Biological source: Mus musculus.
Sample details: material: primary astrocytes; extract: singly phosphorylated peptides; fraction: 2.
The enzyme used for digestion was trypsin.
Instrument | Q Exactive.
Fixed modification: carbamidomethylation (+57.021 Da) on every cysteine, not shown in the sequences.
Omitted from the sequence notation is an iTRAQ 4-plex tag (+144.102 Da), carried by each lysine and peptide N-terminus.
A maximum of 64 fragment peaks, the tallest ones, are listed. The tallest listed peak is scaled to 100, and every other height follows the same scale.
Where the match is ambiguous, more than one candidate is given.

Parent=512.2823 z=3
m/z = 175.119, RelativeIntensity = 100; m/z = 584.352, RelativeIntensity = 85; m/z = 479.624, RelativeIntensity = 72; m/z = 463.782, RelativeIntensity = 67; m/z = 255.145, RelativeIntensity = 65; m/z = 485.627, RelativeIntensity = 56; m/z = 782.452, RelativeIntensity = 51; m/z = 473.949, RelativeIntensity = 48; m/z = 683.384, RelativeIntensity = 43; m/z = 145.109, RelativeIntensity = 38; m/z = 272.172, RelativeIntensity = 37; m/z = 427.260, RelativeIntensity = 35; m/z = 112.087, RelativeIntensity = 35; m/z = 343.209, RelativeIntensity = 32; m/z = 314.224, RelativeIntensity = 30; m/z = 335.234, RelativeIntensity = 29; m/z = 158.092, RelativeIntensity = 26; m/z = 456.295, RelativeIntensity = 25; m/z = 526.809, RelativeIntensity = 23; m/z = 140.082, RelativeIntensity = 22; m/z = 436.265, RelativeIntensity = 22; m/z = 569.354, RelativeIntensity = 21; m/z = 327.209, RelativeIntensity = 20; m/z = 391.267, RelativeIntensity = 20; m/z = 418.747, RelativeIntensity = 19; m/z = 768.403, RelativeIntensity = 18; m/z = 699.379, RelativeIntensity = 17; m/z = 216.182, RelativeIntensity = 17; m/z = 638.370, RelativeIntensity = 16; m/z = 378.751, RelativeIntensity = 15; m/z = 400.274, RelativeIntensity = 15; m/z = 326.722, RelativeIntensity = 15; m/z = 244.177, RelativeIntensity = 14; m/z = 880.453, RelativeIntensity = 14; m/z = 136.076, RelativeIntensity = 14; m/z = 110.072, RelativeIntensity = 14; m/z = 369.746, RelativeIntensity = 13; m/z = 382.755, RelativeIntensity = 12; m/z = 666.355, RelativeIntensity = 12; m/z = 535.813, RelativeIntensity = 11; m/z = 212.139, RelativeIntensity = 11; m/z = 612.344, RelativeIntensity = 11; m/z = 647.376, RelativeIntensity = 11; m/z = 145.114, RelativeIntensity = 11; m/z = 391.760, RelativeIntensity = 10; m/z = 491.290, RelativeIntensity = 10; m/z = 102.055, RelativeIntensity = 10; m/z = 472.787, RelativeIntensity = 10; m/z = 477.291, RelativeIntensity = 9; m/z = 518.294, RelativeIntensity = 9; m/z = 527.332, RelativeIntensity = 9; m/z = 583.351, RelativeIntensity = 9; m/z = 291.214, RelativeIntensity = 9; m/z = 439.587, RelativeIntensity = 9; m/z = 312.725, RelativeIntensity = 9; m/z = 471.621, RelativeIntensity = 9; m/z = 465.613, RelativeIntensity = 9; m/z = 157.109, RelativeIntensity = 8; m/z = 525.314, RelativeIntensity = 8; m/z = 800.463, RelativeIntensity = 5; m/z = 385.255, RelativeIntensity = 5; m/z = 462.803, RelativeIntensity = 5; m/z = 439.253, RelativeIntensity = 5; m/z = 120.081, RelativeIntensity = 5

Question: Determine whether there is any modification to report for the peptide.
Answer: Yes, list phosphorylation on S5.

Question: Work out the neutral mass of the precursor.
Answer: By the relation M = (m/z − 1.00728) × 3, M is 1533.825 Da.

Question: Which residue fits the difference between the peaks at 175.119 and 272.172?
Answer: The two peaks differ by 97.053; this matches proline (P), residue mass 97.053.

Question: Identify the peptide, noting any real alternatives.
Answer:
  VRLRS(ph)DGAAIPR, probability 0.99

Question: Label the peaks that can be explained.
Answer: 175.12 = y1, 584.35 = y6, 479.62 = parent-H3PO4+++, 255.15 = y2-NH3, 145.11 = cleaved tag, 272.17 = y2, 427.26 = b6-H3PO4++, 112.09 = immonium R-NH3, 335.23 = b4++, 158.09 = y1-NH3, 456.30 = y4, 526.81 = b9-H3PO4++, 768.40 = y8-H3PO4, 699.38 = y7, 216.18 = a1, 326.72 = b4-NH3++, 244.18 = b1, 369.75 = b5-H3PO4++, 491.29 = b8-H3PO4++, 527.33 = y5, 583.35 = b10-H3PO4++, 157.11 = y1-H2O, 385.26 = y3